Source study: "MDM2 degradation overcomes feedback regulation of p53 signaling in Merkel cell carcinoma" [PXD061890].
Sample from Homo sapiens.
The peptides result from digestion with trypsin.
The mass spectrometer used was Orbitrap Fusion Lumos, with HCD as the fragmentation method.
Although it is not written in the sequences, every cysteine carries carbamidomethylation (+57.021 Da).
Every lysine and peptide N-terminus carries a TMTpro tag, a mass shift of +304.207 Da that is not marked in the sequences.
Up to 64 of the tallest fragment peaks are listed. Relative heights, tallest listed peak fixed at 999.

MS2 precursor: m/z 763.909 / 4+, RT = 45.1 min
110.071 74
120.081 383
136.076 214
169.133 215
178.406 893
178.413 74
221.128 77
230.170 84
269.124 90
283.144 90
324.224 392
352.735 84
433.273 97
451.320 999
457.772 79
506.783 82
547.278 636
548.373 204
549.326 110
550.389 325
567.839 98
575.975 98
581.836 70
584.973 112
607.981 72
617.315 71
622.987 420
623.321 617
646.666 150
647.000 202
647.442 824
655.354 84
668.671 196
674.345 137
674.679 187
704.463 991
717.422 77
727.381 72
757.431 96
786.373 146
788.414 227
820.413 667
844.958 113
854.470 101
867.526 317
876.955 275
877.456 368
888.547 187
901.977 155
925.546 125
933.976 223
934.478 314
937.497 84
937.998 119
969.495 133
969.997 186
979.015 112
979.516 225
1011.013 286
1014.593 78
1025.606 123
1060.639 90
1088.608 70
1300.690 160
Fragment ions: 451.320 is y1, 550.389 is y2, 647.442 is y3, 324.224 is y3²⁺, 704.463 is y4, 352.735 is y4²⁺, 867.526 is y5, 1014.593 is y6, 433.273 is b1, 888.547 is b5, 1025.606 is b6, 581.836 is b7²⁺, 655.354 is b8²⁺, 727.381 is b10²⁺, 820.413 is b12²⁺, 547.278 is b12³⁺, 876.955 is b13²⁺, 584.973 is b13³⁺, 933.976 is b14²⁺, 622.987 is b14³⁺, 969.495 is b15²⁺, 646.666 is b15³⁺, 1011.013 is b16-H2O²⁺, 110.071 is immonium H, 120.081 is immonium F, 136.076 is immonium Y, 623.321 is b14³⁺ M+1, 647.000 is b15³⁺ M+1, 877.456 is b13²⁺ M+1, 934.478 is b14²⁺ M+1, 969.997 is b15²⁺ M+1
Proposed peptide: QLTLQHHM[+15.9949]GSADLNATFYGPVK [99%]
Modifications: oxidation on M8; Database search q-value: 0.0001; Measured neutral mass: 3051.607 Da; Order not fixed by the main ion series: L2-Q5, G9-S10, A11-D12